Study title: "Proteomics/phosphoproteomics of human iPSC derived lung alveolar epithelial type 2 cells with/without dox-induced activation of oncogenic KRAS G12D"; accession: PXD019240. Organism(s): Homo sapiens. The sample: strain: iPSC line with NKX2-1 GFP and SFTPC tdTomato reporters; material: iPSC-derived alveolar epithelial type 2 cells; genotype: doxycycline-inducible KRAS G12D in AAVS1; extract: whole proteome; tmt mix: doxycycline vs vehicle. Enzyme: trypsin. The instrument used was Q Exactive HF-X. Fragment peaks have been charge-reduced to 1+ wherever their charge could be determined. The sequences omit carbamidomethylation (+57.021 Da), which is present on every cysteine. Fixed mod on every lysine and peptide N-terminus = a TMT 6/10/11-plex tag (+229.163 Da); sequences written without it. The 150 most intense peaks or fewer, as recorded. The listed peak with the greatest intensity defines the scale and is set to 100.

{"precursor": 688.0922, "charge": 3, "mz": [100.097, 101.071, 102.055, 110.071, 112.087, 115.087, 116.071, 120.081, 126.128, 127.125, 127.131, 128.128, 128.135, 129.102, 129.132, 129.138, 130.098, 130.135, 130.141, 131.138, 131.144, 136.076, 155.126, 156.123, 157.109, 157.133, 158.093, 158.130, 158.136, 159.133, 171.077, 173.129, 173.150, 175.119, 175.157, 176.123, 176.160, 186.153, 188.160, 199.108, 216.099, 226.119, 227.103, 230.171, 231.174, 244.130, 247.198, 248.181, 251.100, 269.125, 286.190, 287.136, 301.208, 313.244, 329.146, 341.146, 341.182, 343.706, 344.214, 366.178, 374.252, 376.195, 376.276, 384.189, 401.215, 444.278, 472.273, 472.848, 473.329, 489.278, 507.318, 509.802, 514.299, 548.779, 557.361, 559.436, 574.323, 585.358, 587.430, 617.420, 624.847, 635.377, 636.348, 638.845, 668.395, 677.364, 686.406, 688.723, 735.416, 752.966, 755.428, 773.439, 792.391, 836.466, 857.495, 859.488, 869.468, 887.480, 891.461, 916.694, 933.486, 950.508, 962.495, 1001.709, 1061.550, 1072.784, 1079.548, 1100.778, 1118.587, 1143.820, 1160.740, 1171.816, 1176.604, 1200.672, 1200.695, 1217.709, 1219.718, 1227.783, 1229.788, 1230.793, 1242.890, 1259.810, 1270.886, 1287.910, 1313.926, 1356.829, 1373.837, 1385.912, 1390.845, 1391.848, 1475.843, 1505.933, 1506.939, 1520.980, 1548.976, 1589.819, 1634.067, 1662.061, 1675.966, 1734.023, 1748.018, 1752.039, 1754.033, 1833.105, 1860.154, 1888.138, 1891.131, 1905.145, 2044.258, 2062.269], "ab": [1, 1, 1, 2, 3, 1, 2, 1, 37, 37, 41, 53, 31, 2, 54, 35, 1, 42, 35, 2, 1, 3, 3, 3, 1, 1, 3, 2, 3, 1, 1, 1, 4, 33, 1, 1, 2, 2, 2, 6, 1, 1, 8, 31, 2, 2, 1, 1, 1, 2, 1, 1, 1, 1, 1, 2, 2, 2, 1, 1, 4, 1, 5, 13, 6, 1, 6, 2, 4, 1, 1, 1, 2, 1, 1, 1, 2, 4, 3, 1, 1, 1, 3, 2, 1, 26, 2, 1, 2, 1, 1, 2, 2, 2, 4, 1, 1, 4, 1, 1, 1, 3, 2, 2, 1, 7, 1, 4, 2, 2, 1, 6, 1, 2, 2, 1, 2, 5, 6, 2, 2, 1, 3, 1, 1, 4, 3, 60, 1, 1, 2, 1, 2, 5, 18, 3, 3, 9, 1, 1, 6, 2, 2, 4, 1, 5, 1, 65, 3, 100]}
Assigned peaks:
- 175.119: y1 +R
- 401.215: y3 +PE
- 514.299: y4 +L
- 677.364: y5 +Y
- 792.391: y6 +D
- 891.461: y7 +V
- 962.495: y8 +A
- 1118.587: y10 +GV
- 1475.843: y11 +K
- 587.430: b1 +K
- 472.848: b2++ +K
- 1001.709: b3 +G
- 1100.778: b4 +V
- 1171.816: b5 +A
- 1270.886: b6 +V
- 1385.912: b7 +D
- 1548.976: b8 +Y
- 1662.061: b9 +L
- 157.109: y1-H2O
- 158.093: y1-NH3
- 287.136: y2-NH3
- 384.189: y3-NH3
- 559.436: a1
- 916.694: a2
- 1072.784: a4
- 1143.820: a5
- 1242.890: a6
- 1520.980: a8
- 1634.067: a9
- 2062.269: precursor
- 102.055: immonium E
- 112.087: immonium R-NH3
- 136.076: immonium Y
- 230.171: whole tag
- 126.128: tag reporter
- 127.125: tag reporter
- 127.131: tag reporter
- 128.128: tag reporter
- 128.135: tag reporter
- 129.132: tag reporter
- 129.138: tag reporter
- 130.135: tag reporter
- 130.141: tag reporter
- 131.138: tag reporter
- 131.144: tag reporter
- 176.123: y1 13C
- 231.174: whole tag 13C
Likeliest peptide: KKGVAVDYLPER, probability 99%
Chemical formula: C86[13C]12H163N20[15N]3O24 | Precursor error: -0.4 ppm | Cleavages seen: 10 of 11 | Protein: Prolyl 4-hydroxylase subunit alpha-1 (P4HA1, P13674) | Residues: 275-286 | Neutral mass: 2061.255 Da | Residues the ladder does not order: P10-E11